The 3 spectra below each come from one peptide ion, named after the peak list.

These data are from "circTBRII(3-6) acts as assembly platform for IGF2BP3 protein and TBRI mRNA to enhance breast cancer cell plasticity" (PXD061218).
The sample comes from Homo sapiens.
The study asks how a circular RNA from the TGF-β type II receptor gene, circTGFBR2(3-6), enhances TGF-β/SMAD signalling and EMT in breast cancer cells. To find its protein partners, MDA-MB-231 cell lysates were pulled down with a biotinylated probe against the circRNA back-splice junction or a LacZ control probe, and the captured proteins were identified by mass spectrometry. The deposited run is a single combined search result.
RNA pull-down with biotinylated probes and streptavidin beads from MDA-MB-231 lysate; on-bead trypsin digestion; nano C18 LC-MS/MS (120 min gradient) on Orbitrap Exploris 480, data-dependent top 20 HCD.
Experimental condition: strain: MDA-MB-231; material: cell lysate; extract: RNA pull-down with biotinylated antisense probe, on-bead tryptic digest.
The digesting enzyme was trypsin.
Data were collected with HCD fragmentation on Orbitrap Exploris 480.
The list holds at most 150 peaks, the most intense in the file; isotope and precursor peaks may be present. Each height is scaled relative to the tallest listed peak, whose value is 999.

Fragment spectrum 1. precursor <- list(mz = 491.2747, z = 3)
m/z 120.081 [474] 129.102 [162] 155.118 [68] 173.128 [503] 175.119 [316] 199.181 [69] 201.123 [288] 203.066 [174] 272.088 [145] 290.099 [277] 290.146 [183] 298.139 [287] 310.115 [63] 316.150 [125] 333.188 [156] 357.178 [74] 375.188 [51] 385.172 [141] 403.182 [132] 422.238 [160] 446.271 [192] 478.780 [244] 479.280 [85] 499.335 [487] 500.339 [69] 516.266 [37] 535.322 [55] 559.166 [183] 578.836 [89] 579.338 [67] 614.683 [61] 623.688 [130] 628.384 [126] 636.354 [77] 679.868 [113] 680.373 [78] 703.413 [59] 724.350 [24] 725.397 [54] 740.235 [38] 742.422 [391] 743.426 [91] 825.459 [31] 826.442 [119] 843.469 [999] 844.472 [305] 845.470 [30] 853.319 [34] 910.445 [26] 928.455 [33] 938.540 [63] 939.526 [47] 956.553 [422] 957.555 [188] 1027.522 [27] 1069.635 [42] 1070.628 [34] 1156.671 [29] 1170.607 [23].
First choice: LSDSLLTNEPVKR
Certainty: 99%
Modified residues: none | Bond coverage: 10 of 12 | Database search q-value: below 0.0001
Assignments: 173.13 = a2, 175.12 = y1, 201.12 = b2, 203.07 = int SD, 272.09 = int SDS-H2O, 290.10 = int SDS, 298.14 = b3-H2O, 316.15 = b3, 375.19 = a4, 385.17 = b4-H2O, 403.18 = b4, 422.24 = y7++, 478.78 = y8++, 479.28 = y8++ isotope, 499.34 = y4, 500.34 = y4 isotope, 516.27 = b5, 535.32 = y9++, 578.84 = y10++, 579.34 = y10++ isotope, 628.38 = y5, 636.35 = y11++, 679.87 = y12++, 680.37 = y12++ isotope, 725.40 = y6-NH3, 742.42 = y6, 743.43 = y6 isotope, 825.46 = y7-H2O, 843.47 = y7, 844.47 = y7 isotope, 845.47 = y7 2nd isotope, 938.54 = y8-H2O, 939.53 = y8-NH3, 956.55 = y8, 957.56 = y8 isotope, 1069.64 = y9, 1156.67 = y10

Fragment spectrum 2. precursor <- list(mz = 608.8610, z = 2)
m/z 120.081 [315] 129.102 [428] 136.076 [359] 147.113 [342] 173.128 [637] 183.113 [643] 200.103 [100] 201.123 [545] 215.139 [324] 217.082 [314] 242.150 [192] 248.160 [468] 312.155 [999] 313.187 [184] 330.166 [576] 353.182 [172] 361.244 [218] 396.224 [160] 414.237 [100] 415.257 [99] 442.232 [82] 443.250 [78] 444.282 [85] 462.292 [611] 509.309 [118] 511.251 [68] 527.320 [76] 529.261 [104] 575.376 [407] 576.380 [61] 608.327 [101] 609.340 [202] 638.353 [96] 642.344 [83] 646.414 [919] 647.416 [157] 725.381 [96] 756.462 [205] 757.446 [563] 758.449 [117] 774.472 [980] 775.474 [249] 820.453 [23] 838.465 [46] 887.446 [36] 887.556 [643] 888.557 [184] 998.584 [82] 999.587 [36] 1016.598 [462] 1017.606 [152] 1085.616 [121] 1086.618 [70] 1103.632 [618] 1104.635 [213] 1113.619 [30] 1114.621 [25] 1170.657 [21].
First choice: LSEIQALTLTK
Certainty: 99%
Modified residues: none | Bond coverage: 10 of 10 | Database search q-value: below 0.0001
Assignments: 129.10 = y1-H2O, 147.11 = y1, 173.13 = a2, 183.11 = b2-H2O, 200.10 = int QA, 201.12 = b2, 215.14 = int LT, 217.08 = int SE, 242.15 = int IQ, 248.16 = y2, 312.16 = b3-H2O, 313.19 = int IQA, 330.17 = b3, 361.24 = y3, 414.24 = int QALT, 415.26 = a4, 442.23 = int EIQA, 443.25 = b4, 444.28 = y8++, 462.29 = y4, 575.38 = y5, 576.38 = y5 isotope, 642.34 = b6, 646.41 = y6, 647.42 = y6 isotope, 756.46 = y7-H2O, 757.45 = y7-NH3, 758.45 = y7-NH3 isotope, 774.47 = y7, 775.47 = y7 isotope, 838.47 = b8-H2O, 887.56 = y8, 888.56 = y8 isotope, 998.58 = y9-H2O, 999.59 = y9-H2O isotope, 1016.60 = y9, 1017.61 = y9 isotope, 1085.62 = y10-H2O, 1086.62 = y10-H2O isotope, 1103.63 = y10, 1104.64 = y10 isotope

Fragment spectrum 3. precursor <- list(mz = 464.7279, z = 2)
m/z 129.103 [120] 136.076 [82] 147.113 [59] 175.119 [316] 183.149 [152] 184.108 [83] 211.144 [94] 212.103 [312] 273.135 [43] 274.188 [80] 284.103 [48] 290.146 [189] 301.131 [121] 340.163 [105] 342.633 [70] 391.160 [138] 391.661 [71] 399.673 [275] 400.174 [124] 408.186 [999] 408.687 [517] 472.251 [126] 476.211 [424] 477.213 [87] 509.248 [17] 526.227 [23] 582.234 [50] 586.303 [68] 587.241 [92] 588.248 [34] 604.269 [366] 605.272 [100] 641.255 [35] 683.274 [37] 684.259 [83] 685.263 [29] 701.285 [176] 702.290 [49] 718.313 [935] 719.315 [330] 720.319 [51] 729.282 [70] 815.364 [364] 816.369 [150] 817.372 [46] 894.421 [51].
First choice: LPNQGEDR
Certainty: 99%
Modified residues: none | Bond coverage: 6 of 7 | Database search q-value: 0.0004
Assignments: 175.12 = y1, 183.15 = a2, 184.11 = int PN-CO, 211.14 = b2, 212.10 = int PN, 290.15 = y2, 340.16 = int PNQ, 399.67 = y7-NH3++, 400.17 = y7-NH3++ isotope, 408.19 = y7++, 408.69 = y7++ isotope, 476.21 = y4, 477.21 = y4 isotope, 526.23 = int PNQGE, 587.24 = y5-NH3, 588.25 = y5-NH3 isotope, 604.27 = y5, 605.27 = y5 isotope, 641.26 = int PNQGED, 701.29 = y6-NH3, 702.29 = y6-NH3 isotope, 718.31 = y6, 719.32 = y6 isotope, 720.32 = y6 2nd isotope, 815.36 = y7, 816.37 = y7 isotope, 817.37 = y7 2nd isotope